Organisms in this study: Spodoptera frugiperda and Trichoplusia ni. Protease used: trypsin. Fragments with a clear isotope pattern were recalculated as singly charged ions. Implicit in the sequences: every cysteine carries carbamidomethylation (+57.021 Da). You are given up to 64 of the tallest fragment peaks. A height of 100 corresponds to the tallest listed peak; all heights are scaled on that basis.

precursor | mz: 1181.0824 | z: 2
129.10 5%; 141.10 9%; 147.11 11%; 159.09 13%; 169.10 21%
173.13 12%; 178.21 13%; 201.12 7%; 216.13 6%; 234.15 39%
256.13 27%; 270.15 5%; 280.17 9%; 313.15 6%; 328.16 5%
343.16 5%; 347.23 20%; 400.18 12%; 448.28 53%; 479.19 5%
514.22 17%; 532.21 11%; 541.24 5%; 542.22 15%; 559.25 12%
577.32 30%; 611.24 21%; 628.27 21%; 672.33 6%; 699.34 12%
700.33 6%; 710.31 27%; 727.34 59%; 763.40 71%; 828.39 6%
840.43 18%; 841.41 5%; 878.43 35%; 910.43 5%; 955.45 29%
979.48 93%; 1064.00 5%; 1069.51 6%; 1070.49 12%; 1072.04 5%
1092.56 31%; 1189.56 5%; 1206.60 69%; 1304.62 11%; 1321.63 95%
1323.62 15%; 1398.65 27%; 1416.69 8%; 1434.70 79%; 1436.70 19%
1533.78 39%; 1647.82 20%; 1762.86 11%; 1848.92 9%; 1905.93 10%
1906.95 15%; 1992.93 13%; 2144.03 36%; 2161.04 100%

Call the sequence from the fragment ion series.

Neutral precursor mass: 2360.150 Da, from m/z 1181.0824 at charge 2+.

Reading from the C-terminal end, the y series starts at water plus a proton (19.018):
y1 147.11: +128.09 = K
y2 234.15: +87.04 = S
y3 347.23: +113.08 = L/I
y4 448.28: +101.05 = T
y5 577.32: +129.04 = E
y6 763.40: +186.08 = W
y7 878.43: +115.03 = D
y8 979.48: +101.05 = T
y9 1092.56: +113.08 = L/I
y10 1206.60: +114.04 = N
y11 1321.63: +115.03 = D
y12 1434.70: +113.07 = L/I
y13 1533.78: +99.08 = V
y14 1647.82: +114.04 = N
y ion 1905.93: +258.11 = a gap, left open
y ion 2161.04: +255.11 = a gap, left open
What remains between the final y ion and the whole peptide (MH+)? 200.12 = a gap that may be L/I + S, or T + V (this step gives no order)

From a start of one proton (1.007), the b ions read from the N-terminal end:
b2 201.12: +200.11 = a gap that may be L/I + S, or T + V (this step gives no order)
b ion 828.39: +627.27 = a gap, left open

That gives {200.11}{255.11}{258.11}NVLDNLTDWETLSK; these steps do not settle the rest. Any L could be I.

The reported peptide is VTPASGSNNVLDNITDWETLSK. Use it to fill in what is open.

VT weighs 200.116, for the gap of 200.11.
PAS weighs 255.122, for the gap of 255.11.
GSN weighs 258.096, for the gap of 258.11.
The peptide's calculated mass is 2360.150 Da.

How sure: confident, 99%
Matched peaks:
y20	2161.04
y11	1321.63
y8	979.48
y12	1434.70
y6	763.40
y10	1206.60
y4	448.28
y13	1533.78
y2	234.15
y20-NH3	2144.03
y7	878.43
y9	1092.56
y5	577.32
int. PAS	256.13
int. PA	169.10
y3	347.23
y14	1647.82
int. PASGSN	514.22
y17 iso1	1906.95
imm. W	159.09
y18	1992.93
int. PASGS	400.18
a2	173.13
y11-NH3	1304.62
y1	147.11
int. TDWE	532.21
y17	1905.93
b3-H2O	280.17
int. PA-CO	141.10
y16	1848.92
y12-H2O	1416.69
b2	201.12
b9	828.39
int. PASG	313.15
y2-H2O	216.13
b10-NH3	910.43
y1-H2O	129.10
int. NNV	328.16
int. TPA	270.15
y10-NH3	1189.56
y20-H2O(2+)	1072.04
int. LDN	343.16